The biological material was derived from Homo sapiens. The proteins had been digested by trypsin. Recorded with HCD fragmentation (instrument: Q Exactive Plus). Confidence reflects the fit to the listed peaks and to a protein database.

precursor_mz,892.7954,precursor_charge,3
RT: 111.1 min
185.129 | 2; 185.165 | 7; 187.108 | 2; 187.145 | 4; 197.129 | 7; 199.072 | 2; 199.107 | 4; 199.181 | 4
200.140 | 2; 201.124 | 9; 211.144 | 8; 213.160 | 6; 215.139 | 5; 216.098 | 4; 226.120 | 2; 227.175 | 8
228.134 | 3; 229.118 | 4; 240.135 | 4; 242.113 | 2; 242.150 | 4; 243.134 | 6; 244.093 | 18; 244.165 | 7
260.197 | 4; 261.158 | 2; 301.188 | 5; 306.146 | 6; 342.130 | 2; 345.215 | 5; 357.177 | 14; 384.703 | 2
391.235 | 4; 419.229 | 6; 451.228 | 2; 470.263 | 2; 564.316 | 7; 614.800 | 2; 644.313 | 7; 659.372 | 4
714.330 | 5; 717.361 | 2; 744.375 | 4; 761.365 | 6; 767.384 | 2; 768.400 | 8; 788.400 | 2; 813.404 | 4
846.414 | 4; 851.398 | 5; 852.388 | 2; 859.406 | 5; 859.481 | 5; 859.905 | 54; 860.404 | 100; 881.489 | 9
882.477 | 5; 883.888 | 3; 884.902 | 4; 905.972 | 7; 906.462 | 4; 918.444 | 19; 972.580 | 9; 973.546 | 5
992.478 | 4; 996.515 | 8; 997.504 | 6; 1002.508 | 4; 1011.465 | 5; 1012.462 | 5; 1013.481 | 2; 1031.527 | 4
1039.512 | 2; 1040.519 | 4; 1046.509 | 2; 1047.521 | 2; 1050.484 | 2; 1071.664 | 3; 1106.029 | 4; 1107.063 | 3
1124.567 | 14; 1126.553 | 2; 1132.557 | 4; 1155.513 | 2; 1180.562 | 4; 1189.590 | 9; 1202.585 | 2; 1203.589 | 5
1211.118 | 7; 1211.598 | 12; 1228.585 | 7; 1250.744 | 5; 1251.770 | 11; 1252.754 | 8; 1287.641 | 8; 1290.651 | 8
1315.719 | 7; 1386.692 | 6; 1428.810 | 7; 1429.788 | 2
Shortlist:
- [Delta:H(2)C(2)]-RAEISNAIDQYVTGTIGEDEDLIK [uncertain]
Neutral mass: 2675.364 Da
Fragment matches:
| m/z | ion |
|---|---|
| 260.197 | y2 |
| 187.145 | y3²⁺ |
| 918.444 | y8 |
| 1031.527 | y9 |
| 1132.557 | y10 |
| 1189.590 | y11 |
| 1290.651 | y12 |
| 1047.521 | y19²⁺ |
| 768.400 | b7 |
| 384.703 | b7²⁺ |
| 881.489 | b8 |
| 996.515 | b9 |
| 1124.567 | b10 |
| 1287.641 | b11 |
| 644.313 | b11²⁺ |
| 1386.692 | b12 |
| 744.375 | b13²⁺ |
| 1203.589 | y22-NH3²⁺ |
| 240.135 | b4-NH3²⁺ |